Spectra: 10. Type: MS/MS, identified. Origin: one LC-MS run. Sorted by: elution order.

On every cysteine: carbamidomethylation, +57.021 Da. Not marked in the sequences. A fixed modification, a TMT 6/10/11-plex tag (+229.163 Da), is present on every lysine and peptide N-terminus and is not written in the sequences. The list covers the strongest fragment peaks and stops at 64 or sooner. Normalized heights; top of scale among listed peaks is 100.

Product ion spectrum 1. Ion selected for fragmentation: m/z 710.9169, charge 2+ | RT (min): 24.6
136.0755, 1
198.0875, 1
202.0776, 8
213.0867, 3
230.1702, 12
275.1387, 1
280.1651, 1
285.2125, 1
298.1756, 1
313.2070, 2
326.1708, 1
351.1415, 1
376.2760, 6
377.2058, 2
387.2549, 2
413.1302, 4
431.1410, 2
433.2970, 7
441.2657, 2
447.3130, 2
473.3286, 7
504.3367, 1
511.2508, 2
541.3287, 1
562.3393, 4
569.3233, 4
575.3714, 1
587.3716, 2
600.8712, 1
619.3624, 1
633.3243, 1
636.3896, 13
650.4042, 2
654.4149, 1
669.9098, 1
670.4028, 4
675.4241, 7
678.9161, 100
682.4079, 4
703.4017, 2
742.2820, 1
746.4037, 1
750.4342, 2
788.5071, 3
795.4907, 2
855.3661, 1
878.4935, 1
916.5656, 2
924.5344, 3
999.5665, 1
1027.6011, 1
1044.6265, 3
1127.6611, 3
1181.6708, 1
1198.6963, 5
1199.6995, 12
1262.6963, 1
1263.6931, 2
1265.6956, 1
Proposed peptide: M[+15.9949]QQILEGK [0.90]
From protein: Leucine--tRNA ligase (leuS, A0A0N1KSZ6)
Order not fixed by the main ion series: none
Explained peaks:
| m/z | ion |
|---|---|
| 376.28 | y1 |
| 433.30 | y2 |
| 562.34 | y3 |
| 675.42 | y4 |
| 788.51 | y5 |
| 916.57 | y6 |
| 1044.63 | y7 |
| 377.21 | b1 |
| 633.32 | b3 |
| 746.40 | b4 |
| 1027.60 | y7-NH3 |
| 441.27 | b2-CH4SO |
| 569.32 | b3-CH4SO |
| 682.41 | b4-CH4SO |
| 795.49 | b5-CH4SO |
| 924.53 | b6-CH4SO |
| 678.92 | p-CH4SO++ |
| 230.17 | tag ion |

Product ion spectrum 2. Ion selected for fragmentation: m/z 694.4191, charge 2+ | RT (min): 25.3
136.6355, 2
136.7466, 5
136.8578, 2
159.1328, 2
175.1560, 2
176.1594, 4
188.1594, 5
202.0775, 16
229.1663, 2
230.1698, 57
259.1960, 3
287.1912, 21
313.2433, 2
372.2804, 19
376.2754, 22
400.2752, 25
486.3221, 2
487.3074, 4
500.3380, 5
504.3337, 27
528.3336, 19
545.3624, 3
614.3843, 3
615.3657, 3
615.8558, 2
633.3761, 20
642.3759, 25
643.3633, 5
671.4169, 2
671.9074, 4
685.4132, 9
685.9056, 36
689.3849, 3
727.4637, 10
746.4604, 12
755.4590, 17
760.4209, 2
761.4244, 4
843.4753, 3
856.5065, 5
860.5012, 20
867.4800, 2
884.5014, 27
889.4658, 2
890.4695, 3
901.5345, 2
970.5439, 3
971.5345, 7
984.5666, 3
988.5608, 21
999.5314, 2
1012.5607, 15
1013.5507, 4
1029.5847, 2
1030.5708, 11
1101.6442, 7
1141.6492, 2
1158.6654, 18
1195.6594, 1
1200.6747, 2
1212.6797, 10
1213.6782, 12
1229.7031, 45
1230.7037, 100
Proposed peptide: GIQNLEQK [0.99]
Order not fixed by the main ion series: none
Explained peaks:
| m/z | ion |
|---|---|
| 376.28 | y1 |
| 504.33 | y2 |
| 633.38 | y3 |
| 746.46 | y4 |
| 860.50 | y5 |
| 988.56 | y6 |
| 1101.64 | y7 |
| 287.19 | b1 |
| 400.28 | b2 |
| 528.33 | b3 |
| 642.38 | b4 |
| 755.46 | b5 |
| 884.50 | b6 |
| 1012.56 | b7 |
| 486.32 | y2-H2O |
| 487.31 | y2-NH3 |
| 615.37 | y3-H2O |
| 843.48 | y5-NH3 |
| 970.54 | y6-H2O |
| 971.53 | y6-NH3 |
| 867.48 | b6-NH3 |
| 259.20 | a1 |
| 372.28 | a2 |
| 500.34 | a3 |
| 614.38 | a4 |
| 727.46 | a5 |
| 856.51 | a6 |
| 984.57 | a7 |
| 685.41 | p-H2O++ |
| 685.91 | p-NH3++ |
| 230.17 | tag ion |

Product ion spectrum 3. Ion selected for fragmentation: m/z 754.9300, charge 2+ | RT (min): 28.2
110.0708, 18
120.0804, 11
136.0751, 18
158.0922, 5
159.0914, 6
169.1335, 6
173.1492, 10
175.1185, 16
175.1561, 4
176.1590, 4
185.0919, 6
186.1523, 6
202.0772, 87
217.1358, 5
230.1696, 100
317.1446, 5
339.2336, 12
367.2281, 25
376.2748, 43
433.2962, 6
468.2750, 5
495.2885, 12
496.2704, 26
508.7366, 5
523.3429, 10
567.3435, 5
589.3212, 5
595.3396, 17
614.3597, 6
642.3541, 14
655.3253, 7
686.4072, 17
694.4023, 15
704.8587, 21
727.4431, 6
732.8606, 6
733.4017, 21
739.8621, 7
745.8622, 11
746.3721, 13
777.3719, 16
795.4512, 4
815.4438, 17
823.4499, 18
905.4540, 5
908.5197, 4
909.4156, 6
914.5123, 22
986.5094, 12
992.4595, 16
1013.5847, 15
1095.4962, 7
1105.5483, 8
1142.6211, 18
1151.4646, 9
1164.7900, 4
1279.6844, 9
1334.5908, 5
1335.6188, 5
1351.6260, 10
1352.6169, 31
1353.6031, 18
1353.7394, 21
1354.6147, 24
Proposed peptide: HEVVEYFK [0.99]
From protein: Dihydrodipicolinate synthase family protein (EG352_03680, A0AAD0YTN5)
Order not fixed by the main ion series: none
Explained peaks:
| m/z | ion |
|---|---|
| 376.27 | y1 |
| 523.34 | y2 |
| 686.41 | y3 |
| 815.44 | y4 |
| 914.51 | y5 |
| 1013.58 | y6 |
| 1142.62 | y7 |
| 367.23 | b1 |
| 496.27 | b2 |
| 595.34 | b3 |
| 694.40 | b4 |
| 823.45 | b5 |
| 986.51 | b6 |
| 339.23 | a1 |
| 468.28 | a2 |
| 567.34 | a3 |
| 795.45 | a5 |
| 110.07 | Imm-H |
| 120.08 | Imm-F |
| 136.08 | Imm-Y |
| 230.17 | tag ion |

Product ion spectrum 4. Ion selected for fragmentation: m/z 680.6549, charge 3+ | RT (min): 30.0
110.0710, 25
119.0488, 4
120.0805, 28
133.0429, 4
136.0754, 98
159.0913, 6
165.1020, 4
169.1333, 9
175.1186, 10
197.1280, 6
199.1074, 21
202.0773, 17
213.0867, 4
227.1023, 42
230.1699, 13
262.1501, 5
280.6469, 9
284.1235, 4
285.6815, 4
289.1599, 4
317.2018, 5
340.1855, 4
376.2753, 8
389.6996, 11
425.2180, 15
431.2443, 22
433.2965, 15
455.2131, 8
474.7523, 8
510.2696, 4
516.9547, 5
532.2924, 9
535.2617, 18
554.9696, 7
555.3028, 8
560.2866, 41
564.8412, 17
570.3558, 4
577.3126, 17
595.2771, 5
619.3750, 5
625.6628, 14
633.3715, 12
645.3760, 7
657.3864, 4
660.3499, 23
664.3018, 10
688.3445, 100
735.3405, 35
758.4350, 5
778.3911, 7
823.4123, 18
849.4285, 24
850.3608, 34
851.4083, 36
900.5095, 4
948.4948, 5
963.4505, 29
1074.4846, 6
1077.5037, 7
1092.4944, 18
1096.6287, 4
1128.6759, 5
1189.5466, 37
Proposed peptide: SNEQYPEIDAESWSR [0.99]
From protein: FUSC family protein (EU348_03585, A0A411DIT6)
Order not fixed by the main ion series: S12-W13
Explained peaks:
| m/z | ion |
|---|---|
| 175.12 | y1 |
| 262.15 | y2 |
| 535.26 | y4 |
| 664.30 | y5 |
| 735.34 | y6 |
| 850.36 | y7 |
| 963.45 | y8 |
| 1092.49 | y9 |
| 1189.55 | y10 |
| 595.28 | y10++ |
| 317.20 | b1 |
| 431.24 | b2 |
| 560.29 | b3 |
| 688.34 | b4 |
| 851.41 | b5 |
| 1077.50 | b7 |
| 1074.48 | y9-H2O |
| 532.29 | a3 |
| 660.35 | a4 |
| 823.41 | a5 |
| 199.11 | internal PE-CO |
| 227.10 | internal PE |
| 340.19 | internal PEI |
| 455.21 | internal PEID |
| 136.08 | Imm-Y |
| 159.09 | Imm-W |
| 230.17 | tag ion |

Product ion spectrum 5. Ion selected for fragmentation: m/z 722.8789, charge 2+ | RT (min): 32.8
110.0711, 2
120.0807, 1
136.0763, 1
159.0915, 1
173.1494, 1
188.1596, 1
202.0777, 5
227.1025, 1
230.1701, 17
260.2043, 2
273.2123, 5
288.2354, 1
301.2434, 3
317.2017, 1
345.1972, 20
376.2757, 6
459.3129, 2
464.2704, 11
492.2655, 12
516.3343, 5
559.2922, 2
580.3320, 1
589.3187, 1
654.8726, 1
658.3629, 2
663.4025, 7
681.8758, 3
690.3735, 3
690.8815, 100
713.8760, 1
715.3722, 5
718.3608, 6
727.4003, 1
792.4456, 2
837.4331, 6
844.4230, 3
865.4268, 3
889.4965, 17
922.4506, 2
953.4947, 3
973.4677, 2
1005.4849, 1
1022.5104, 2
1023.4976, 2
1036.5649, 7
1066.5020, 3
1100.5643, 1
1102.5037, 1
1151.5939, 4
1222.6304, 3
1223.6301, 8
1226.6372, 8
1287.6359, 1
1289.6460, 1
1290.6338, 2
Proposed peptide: DFPEFGM[+15.9949]K [0.99]
From protein: 2,3-bisphosphoglycerate-independent phosphoglycerate mutase (gpmI, A0A411DTC7)
Order not fixed by the main ion series: none
Explained peaks:
| m/z | ion |
|---|---|
| 376.28 | y1 |
| 580.33 | y3 |
| 727.40 | y4 |
| 953.49 | y6 |
| 1100.56 | y7 |
| 345.20 | b1 |
| 492.27 | b2 |
| 589.32 | b3 |
| 718.36 | b4 |
| 865.43 | b5 |
| 922.45 | b6 |
| 459.31 | y2-CH4SO |
| 516.33 | y3-CH4SO |
| 663.40 | y4-CH4SO |
| 792.45 | y5-CH4SO |
| 889.50 | y6-CH4SO |
| 1036.56 | y7-CH4SO |
| 1005.48 | b7-CH4SO |
| 317.20 | a1 |
| 464.27 | a2 |
| 837.43 | a5 |
| 690.88 | p-CH4SO++ |
| 713.88 | p-H2O++ |
| 120.08 | Imm-F |
| 230.17 | tag ion |

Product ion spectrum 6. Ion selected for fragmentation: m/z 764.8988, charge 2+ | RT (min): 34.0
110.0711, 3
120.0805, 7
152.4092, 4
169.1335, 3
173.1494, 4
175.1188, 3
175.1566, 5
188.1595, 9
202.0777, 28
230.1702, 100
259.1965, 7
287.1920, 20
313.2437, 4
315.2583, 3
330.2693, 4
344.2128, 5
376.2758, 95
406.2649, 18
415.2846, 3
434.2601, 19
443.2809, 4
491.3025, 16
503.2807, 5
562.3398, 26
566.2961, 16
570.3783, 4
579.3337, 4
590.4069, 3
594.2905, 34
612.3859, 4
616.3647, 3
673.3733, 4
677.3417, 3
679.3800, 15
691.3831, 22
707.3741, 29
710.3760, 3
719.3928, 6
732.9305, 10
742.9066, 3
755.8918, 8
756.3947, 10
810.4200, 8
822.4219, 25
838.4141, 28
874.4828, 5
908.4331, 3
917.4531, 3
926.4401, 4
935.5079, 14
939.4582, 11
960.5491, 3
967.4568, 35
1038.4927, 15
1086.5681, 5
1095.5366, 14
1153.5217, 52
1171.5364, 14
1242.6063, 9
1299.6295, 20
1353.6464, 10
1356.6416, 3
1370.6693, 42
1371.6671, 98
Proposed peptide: GFCLMEADK [0.99]
Order not fixed by the main ion series: none
Explained peaks:
| m/z | ion |
|---|---|
| 376.28 | y1 |
| 491.30 | y2 |
| 562.34 | y3 |
| 691.38 | y4 |
| 822.42 | y5 |
| 935.51 | y6 |
| 1095.54 | y7 |
| 1242.61 | y8 |
| 287.19 | b1 |
| 434.26 | b2 |
| 594.29 | b3 |
| 707.37 | b4 |
| 838.41 | b5 |
| 967.46 | b6 |
| 1038.49 | b7 |
| 1153.52 | b8 |
| 673.37 | y4-H2O |
| 259.20 | a1 |
| 406.26 | a2 |
| 566.30 | a3 |
| 679.38 | a4 |
| 810.42 | a5 |
| 939.46 | a6 |
| 755.89 | p-H2O++ |
| 120.08 | Imm-F |
| 230.17 | tag ion |
| 756.39 | p-H2O++ iso1 |

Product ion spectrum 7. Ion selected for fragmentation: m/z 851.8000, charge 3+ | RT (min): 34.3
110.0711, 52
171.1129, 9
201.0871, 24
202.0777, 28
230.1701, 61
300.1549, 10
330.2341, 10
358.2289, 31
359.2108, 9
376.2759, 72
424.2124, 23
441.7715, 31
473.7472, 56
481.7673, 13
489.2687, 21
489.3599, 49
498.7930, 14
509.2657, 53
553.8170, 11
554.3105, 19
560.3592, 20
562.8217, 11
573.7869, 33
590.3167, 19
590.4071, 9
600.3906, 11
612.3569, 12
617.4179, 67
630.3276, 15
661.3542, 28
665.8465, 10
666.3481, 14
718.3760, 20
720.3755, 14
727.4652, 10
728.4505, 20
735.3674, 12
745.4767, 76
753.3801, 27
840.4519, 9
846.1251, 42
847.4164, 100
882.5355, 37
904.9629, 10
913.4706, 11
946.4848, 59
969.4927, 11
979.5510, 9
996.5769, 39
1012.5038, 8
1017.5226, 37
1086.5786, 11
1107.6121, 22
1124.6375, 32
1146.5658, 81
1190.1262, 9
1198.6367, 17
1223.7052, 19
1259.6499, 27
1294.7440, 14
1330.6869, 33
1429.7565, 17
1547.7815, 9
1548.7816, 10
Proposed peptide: QMTAGEVAELAVQNHQQLK [0.99]
From protein: TolC family protein (EU348_09325, A0A411DLX9)
Order not fixed by the main ion series: none
Explained peaks:
| m/z | ion |
|---|---|
| 376.28 | y1 |
| 489.36 | y2 |
| 617.42 | y3 |
| 745.48 | y4 |
| 882.54 | y5 |
| 441.77 | y5++ |
| 996.58 | y6 |
| 498.79 | y6++ |
| 1124.64 | y7 |
| 562.82 | y7++ |
| 1223.71 | y8 |
| 612.36 | y8++ |
| 1294.74 | y9 |
| 358.23 | b1 |
| 489.27 | b2 |
| 590.32 | b3 |
| 661.35 | b4 |
| 718.38 | b5 |
| 847.42 | b6 |
| 946.48 | b7 |
| 1017.52 | b8 |
| 1146.57 | b9 |
| 1259.65 | b10 |
| 1330.69 | b11 |
| 1429.76 | b12 |
| 904.96 | b15++ |
| 600.39 | y3-NH3 |
| 727.47 | y4-H2O |
| 728.45 | y4-NH3 |
| 979.55 | y6-NH3 |
| 1107.61 | y7-NH3 |
| 554.31 | y7-NH3++ |
| 330.23 | a1 |
| 846.13 | p-NH3+++ |
| 171.11 | internal VA |
| 201.09 | internal AE |
| 300.15 | internal EVA |
| 110.07 | Imm-H |
| 230.17 | tag ion |

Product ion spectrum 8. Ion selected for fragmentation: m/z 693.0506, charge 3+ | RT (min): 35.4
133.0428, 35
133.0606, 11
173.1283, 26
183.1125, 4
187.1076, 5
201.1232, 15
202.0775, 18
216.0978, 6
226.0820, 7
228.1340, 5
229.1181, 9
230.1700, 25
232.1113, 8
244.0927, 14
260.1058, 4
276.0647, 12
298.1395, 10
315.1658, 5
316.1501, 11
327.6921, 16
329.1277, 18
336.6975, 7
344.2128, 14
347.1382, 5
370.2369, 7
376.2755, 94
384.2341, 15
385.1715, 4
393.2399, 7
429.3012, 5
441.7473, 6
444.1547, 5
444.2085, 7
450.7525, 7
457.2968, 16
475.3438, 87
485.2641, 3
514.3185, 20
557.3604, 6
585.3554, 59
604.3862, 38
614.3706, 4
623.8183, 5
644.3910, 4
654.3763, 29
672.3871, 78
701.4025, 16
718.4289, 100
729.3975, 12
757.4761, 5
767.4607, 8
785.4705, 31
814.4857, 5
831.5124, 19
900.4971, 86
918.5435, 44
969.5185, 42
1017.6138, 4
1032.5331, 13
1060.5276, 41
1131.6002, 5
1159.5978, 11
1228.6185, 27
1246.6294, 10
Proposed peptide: NLGASLDCVSINEVK [0.99]
Order not fixed by the main ion series: none
Explained peaks:
| m/z | ion |
|---|---|
| 376.28 | y1 |
| 475.34 | y2 |
| 604.39 | y3 |
| 718.43 | y4 |
| 831.51 | y5 |
| 918.54 | y6 |
| 1017.61 | y7 |
| 344.21 | b1 |
| 457.30 | b2 |
| 514.32 | b3 |
| 585.36 | b4 |
| 672.39 | b5 |
| 785.47 | b6 |
| 900.50 | b7 |
| 1060.53 | b8 |
| 1159.60 | b9 |
| 1246.63 | b10 |
| 701.40 | y4-NH3 |
| 814.49 | y5-NH3 |
| 654.38 | b5-H2O |
| 767.46 | b6-H2O |
| 1228.62 | b10-H2O |
| 429.30 | a2 |
| 557.36 | a4 |
| 644.39 | a5 |
| 757.48 | a6 |
| 1032.53 | a8 |
| 1131.60 | a9 |
| 173.13 | internal SL-CO |
| 183.11 | internal SL-H2O |
| 187.11 | internal VS |
| 201.12 | internal SL |
| 216.10 | internal GAS |
| 226.08 | internal NE-H2O |
| 228.13 | internal IN |
| 229.12 | internal LD |
| 232.11 | internal CV-CO |
| 244.09 | internal NE |
| 260.11 | internal CV |
| 276.06 | internal DC |
| 298.14 | internal SLD-H2O |
| 315.17 | internal SIN |
| 316.15 | internal SLD |
| 329.13 | internal CVS-H2O |
| 347.14 | internal CVS |
| 444.21 | internal SINE |
| 133.04 | Imm-C(cam) |
| 230.17 | tag ion |

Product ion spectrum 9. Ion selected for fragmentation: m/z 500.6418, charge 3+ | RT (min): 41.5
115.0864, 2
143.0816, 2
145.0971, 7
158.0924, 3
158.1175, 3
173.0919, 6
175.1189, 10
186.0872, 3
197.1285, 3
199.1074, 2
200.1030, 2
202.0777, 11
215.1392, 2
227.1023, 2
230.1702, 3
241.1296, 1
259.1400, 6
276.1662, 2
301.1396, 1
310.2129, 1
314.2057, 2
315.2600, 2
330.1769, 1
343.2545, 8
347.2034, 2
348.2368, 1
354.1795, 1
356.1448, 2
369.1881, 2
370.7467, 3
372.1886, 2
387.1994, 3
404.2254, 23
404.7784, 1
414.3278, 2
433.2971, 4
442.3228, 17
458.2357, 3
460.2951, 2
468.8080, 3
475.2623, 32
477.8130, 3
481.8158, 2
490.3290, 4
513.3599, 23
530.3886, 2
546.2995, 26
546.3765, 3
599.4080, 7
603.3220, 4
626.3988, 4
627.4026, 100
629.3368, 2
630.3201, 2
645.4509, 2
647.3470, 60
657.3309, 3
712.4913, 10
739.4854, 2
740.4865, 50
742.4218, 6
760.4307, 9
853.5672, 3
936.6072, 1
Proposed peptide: LVANLLTAAGATR [0.99]
Order not fixed by the main ion series: none
Explained peaks:
| m/z | ion |
|---|---|
| 175.12 | y1 |
| 276.17 | y2 |
| 347.20 | y3 |
| 404.23 | y4 |
| 475.26 | y5 |
| 546.30 | y6 |
| 647.35 | y7 |
| 760.43 | y8 |
| 343.25 | b1 |
| 442.32 | b2 |
| 513.36 | b3 |
| 627.40 | b4 |
| 740.49 | b5 |
| 853.57 | b6 |
| 158.09 | y1-NH3 |
| 259.14 | y2-NH3 |
| 330.18 | y3-NH3 |
| 387.20 | y4-NH3 |
| 458.24 | y5-NH3 |
| 629.34 | y7-H2O |
| 630.32 | y7-NH3 |
| 742.42 | y8-H2O |
| 936.61 | b7-H2O |
| 315.26 | a1 |
| 414.33 | a2 |
| 599.41 | a4 |
| 712.49 | a5 |
| 115.09 | internal AA-CO |
| 143.08 | internal AA |
| 145.10 | internal TA-CO |
| 173.09 | internal TA |
| 186.09 | internal AN |
| 197.13 | internal LT-H2O |
| 200.10 | internal AAG |
| 215.14 | internal LT |
| 230.17 | tag ion |

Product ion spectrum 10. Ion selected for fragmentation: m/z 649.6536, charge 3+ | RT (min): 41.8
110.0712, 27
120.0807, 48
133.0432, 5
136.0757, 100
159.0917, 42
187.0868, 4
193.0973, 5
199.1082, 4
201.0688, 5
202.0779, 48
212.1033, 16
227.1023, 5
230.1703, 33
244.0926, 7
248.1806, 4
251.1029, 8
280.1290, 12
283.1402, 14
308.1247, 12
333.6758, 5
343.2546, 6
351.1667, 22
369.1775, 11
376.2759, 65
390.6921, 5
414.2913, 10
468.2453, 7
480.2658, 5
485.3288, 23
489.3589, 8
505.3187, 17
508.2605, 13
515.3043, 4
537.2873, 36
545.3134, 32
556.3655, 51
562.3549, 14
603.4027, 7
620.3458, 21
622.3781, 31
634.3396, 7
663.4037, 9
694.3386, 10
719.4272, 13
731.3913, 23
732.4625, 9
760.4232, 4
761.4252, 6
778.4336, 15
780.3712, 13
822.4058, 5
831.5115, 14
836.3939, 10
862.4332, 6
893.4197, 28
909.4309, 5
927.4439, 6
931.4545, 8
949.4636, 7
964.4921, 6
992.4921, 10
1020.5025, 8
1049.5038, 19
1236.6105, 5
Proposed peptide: SLDWMSAFCDEK [0.99]
From protein: SRPBCC domain-containing protein (EU348_17765, A0A411DRB8)
Order not fixed by the main ion series: S1-D3
Explained peaks:
| m/z | ion |
|---|---|
| 376.28 | y1 |
| 505.32 | y2 |
| 620.35 | y3 |
| 780.37 | y4 |
| 390.69 | y4++ |
| 927.44 | y5 |
| 545.31 | b3 |
| 731.39 | b4 |
| 862.43 | b5 |
| 949.46 | b6 |
| 1020.50 | b7 |
| 909.43 | y5-H2O |
| 931.45 | b6-H2O |
| 120.08 | Imm-F |
| 133.04 | Imm-C(cam) |
| 159.09 | Imm-W |
| 230.17 | tag ion |

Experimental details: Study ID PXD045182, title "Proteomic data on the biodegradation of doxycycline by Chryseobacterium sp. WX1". Sample origin: Chryseobacterium sp. P567. Sample conditions: strain: WX1; material: cells; time: 24 h; medium: doxycycline degradation medium. Proteolysis was carried out with trypsin. Data were collected with HCD fragmentation on Orbitrap Exploris 480.